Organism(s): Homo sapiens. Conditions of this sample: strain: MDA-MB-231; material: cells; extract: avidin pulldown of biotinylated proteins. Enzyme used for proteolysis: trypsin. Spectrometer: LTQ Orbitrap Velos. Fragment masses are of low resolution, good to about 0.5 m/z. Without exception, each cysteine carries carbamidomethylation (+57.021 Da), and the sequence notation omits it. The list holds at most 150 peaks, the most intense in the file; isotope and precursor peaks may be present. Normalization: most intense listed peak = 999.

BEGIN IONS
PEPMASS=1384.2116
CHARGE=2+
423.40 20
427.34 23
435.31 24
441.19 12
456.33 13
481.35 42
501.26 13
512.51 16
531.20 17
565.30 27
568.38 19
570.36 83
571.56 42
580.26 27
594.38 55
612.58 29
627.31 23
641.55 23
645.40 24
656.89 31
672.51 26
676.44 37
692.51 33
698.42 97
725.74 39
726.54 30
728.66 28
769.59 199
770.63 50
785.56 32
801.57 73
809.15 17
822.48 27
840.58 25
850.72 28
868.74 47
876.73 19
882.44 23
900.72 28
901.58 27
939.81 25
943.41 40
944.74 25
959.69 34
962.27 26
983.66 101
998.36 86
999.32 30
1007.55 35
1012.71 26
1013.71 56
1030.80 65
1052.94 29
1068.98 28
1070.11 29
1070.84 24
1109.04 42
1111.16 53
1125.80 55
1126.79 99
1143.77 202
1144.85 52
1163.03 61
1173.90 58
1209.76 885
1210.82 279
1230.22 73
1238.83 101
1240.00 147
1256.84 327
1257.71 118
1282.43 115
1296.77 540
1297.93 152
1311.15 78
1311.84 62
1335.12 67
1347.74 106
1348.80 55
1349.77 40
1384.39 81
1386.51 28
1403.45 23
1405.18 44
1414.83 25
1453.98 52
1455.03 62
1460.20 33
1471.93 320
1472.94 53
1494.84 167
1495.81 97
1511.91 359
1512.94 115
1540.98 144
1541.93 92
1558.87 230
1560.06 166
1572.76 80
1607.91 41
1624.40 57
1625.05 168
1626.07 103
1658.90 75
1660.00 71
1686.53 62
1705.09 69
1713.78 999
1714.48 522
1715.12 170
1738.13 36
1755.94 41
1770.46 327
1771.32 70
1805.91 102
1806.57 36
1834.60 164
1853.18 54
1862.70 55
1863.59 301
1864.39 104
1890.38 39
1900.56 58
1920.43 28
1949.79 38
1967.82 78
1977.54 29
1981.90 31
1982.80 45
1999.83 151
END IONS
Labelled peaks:
y10 1209.76
y11 1296.77
y13 1511.91
b11 1256.84
b13 1471.93
y10 iso1 1210.82
b14 1558.87
b10 1143.77
y6 769.59
y14 1625.05
y13-NH3 1494.84
b14 iso1 1560.06
y11 iso1 1297.93
b14-H2O 1540.98
b11 iso1 1257.71
y13 iso1 1512.94
y14 iso1 1626.07
b11-H2O 1238.83
y8 983.66
b10-NH3 1126.79
y5 698.42
y13-NH3 iso1 1495.81
y4 570.36
b7 801.57
b9 1030.80
b9-NH3 1013.71
b10-H2O 1125.80
y16 1853.18
b13 iso1 1472.94
b10 iso1 1144.85
b13-H2O 1453.98
y6 iso1 770.63
y7 868.74
y4 iso1 571.56
y14-NH3 1607.91
y15 1738.13
y12++ 692.51
y7-H2O 850.72
b6 672.51
b9-H2O 1012.71
y3 423.40
Peptide call: GIQFLIENDLLQSSPEDVAQFLYK (prob. 0.99)
Formula: C127H195N29O40
Theoretical neutral mass: 2766.4116 Da
Explained intensity: 48%
Backbone bonds with an ion: 15 of 23
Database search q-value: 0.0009
From protein: Cytohesin-3 (CYTH3, O43739)
Location: 84-107
Organism: Homo sapiens
Observed mass: 2766.409 Da
Order not fixed by the main ion series: G1-I6, P15-E16, L22-K24